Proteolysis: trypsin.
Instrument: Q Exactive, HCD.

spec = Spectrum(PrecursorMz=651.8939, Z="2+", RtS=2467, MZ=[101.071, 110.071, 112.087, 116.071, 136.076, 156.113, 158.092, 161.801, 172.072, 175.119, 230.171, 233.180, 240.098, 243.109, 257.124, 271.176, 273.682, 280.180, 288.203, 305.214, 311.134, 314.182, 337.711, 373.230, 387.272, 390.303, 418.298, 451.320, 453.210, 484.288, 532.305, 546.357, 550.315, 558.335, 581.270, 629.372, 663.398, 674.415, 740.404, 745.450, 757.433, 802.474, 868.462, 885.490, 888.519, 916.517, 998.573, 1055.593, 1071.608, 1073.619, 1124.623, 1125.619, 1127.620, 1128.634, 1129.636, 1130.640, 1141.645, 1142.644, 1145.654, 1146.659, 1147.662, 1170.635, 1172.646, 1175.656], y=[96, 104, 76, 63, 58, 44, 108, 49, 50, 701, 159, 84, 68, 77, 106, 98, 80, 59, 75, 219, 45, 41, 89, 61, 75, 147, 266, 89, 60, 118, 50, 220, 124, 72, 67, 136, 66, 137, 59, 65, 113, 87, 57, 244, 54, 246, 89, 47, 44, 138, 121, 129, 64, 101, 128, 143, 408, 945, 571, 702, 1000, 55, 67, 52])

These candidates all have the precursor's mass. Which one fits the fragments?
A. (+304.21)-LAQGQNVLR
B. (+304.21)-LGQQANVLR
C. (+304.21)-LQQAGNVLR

C, (+304.21)-LQQAGNVLR.

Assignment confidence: very strong
Fragment annotation:
101.071 immonium Q
112.087 immonium R-NH3
158.092 y1-NH3
175.119 y1
243.109 internal AGN
257.124 internal QAG
271.176 y2-NH3
288.203 y2
305.214 cleaved tag
387.272 y3
390.303 a1
418.298 b1
484.288 y4-NH3
546.357 b2
558.335 y5
629.372 y6
674.415 b3
740.404 y7-NH3
745.450 b4
757.433 y7
802.474 b5
868.462 y8-NH3
885.490 y8
888.519 a6
916.517 b6